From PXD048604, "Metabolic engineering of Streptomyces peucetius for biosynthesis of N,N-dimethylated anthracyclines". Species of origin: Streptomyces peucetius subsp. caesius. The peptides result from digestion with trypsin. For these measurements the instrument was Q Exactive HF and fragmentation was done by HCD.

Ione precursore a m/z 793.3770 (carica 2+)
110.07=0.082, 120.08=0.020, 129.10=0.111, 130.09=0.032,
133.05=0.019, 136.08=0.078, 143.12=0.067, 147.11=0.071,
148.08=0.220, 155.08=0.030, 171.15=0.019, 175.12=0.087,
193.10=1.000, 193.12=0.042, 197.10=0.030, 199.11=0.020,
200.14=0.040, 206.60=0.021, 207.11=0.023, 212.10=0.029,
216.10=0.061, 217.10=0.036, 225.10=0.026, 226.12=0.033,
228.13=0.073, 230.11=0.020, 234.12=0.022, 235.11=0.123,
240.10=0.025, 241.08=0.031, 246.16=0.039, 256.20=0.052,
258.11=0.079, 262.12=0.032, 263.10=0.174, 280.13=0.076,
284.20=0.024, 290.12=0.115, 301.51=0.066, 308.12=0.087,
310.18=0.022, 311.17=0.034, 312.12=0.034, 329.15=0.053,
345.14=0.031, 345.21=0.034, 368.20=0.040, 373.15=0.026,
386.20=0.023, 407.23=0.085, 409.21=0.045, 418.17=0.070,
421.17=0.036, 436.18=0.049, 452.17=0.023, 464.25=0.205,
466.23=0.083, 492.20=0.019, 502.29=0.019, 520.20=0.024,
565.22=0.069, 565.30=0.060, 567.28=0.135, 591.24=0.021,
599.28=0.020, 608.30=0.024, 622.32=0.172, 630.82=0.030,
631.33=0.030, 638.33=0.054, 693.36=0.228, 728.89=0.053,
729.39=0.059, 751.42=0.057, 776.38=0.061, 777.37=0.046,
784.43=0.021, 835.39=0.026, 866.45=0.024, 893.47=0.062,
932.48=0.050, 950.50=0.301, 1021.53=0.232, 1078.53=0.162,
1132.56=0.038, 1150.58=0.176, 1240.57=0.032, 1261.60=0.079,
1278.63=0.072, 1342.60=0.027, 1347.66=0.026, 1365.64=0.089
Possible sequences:
1. [Carbamidomethyl]-YSQEAGTVAGTGPYK (confidence 0.70)
Peak annotations: a1 193.10 | y10 950.50 | y11 1021.53 | y7 693.36 | y4 464.25 | y12 1150.58 | y6 622.32 | y12-NH3²⁺ 567.28 | b2-H2O 290.12 | y1-H2O 129.10 | b2 308.12 | y3 407.23 | int(QE) 258.11 | y13-NH3 1261.60 | Y immonium 136.08 | a2 280.13 | int(VAG) 228.13 | y13 1278.63 | y1 147.11 | b3-H2O 418.17 | b4 565.22 | y9 893.47 | int(SQ) 216.10 | y5 565.30 | int(QEA) 329.15 | y10-H2O 932.48 | b3 436.18 | y12-H2O 1132.56 | y1-NH3 130.09 | int(GP) 155.08 | y13-H2O²⁺ 630.82 | int(AGT-H2O) 212.10 | y14-H2O 1347.66 | int(QE-H2O) 240.10 | y2 310.18 | int(AGT) 230.11